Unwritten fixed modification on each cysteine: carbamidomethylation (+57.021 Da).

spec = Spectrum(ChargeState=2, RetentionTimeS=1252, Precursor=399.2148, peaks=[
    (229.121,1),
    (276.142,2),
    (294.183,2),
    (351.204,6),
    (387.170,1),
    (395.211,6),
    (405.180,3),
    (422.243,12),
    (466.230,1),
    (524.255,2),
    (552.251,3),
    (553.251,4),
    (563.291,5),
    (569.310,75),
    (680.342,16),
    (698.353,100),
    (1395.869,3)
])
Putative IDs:
1. VEFAGFK, probability 0.99
Modified residues: none; Elemental formula: C39H56N8O10; Theoretical neutral mass: 796.4119 Da; Explained intensity: 89%; Cleavages seen: 5 of 6; Protein's organism: Phytophthora nicotianae; Neutral mass: 796.415 Da; Residues whose order the peaks leave open: F6-K7
Peaks accounted for:
b2 229.121
y2 294.183
y3 351.204
int EFAG 405.180
y4 422.243
y5 569.310
y6-18 680.342
y6 698.353

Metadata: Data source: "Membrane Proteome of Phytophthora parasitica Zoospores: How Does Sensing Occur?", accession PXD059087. The sample originates from Phytophthora nicotianae. Sample conditions: material: zoospore flagella membrane fraction; time: zoospore stage; medium: V8 liquid medium, then 2% water agar for 7 days, zoospores released in water; extract: membrane-enriched (Mem-PER), SDS-PAGE gel band in-gel tryptic digest. The protease here was trypsin. Acquired on timsTOF Pro.